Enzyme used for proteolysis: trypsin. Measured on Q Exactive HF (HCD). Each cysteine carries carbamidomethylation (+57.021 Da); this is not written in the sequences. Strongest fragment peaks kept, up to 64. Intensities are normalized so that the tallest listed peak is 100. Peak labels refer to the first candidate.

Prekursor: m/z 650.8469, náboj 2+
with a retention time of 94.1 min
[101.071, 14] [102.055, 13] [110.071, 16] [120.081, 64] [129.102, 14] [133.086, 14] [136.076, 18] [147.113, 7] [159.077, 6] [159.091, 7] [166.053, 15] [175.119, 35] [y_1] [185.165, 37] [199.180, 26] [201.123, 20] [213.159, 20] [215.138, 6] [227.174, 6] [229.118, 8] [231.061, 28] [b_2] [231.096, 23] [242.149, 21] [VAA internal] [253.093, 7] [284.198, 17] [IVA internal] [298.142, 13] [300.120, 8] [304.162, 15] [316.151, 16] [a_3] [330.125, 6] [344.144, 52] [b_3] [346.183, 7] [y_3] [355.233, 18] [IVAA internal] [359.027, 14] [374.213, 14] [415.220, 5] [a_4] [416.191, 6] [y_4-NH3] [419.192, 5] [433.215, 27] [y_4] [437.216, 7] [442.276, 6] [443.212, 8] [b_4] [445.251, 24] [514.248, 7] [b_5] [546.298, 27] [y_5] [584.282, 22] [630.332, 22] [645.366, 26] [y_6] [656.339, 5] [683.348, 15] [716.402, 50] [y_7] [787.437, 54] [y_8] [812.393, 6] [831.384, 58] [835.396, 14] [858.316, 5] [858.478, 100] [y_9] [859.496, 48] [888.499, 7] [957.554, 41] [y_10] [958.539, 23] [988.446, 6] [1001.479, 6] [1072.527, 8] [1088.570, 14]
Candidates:
1. N[+0.9840]DIVAAAVLSGNR 98%
Modified residues: deamidation on N1
Theoretical neutral mass: 1299.6783 Da
Bond coverage: 10 of 12
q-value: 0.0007